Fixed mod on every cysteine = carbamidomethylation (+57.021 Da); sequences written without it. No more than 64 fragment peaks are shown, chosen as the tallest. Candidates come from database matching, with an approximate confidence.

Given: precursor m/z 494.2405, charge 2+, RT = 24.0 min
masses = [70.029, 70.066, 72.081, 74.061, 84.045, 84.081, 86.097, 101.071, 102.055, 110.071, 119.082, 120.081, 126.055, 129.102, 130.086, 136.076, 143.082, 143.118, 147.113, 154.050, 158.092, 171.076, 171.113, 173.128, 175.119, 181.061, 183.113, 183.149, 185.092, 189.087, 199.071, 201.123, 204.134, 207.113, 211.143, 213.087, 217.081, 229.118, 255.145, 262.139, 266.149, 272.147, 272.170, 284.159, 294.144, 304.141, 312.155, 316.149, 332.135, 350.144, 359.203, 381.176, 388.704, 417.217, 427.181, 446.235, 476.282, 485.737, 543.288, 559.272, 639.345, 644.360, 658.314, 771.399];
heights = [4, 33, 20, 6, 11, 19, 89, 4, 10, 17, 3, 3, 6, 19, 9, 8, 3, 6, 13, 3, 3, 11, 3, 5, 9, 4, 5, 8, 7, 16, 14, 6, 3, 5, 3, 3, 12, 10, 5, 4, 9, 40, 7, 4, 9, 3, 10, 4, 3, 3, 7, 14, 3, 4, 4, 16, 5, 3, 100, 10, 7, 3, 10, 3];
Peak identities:
m/z 175.119: y(1)
m/z 272.170: y(2)
m/z 359.203: y(3)
m/z 446.235: y(4)
m/z 543.288: y(5)
m/z 272.147: y(5)²⁺
m/z 658.314: y(6)
m/z 771.399: y(7)
m/z 217.081: b(2)
m/z 158.092: y(1)-NH3
m/z 255.145: y(2)-NH3
m/z 199.071: b(2)-H2O
m/z 312.155: b(3)-H2O
m/z 427.181: b(4)-H2O
m/z 102.055: a(1)
m/z 189.087: a(2)
m/z 173.128: int(SL-CO)
m/z 183.113: int(SL-H2O)
m/z 185.092: int(PS)
m/z 201.123: int(SL)
m/z 213.087: int(DP)
m/z 229.118: int(LD)
m/z 316.149: int(SLD)
m/z 70.066: Imm-P
m/z 84.045: Imm-E-H2O
m/z 86.097: Imm-L/I
Proposed peptides:
* ESLDPSSPR | 70%
* DTLDPSSPR | 30%
Measured neutral mass: 986.466 Da

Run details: This one is from Sparus aurata. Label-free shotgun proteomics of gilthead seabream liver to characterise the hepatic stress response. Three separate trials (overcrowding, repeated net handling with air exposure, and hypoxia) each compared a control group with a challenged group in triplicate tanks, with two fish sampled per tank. Recorded for this sample: material: liver; trial: overcrowding; time: 54 days. The protein sample was treated with trypsin for digestion. The instrument in this experiment was Q Exactive.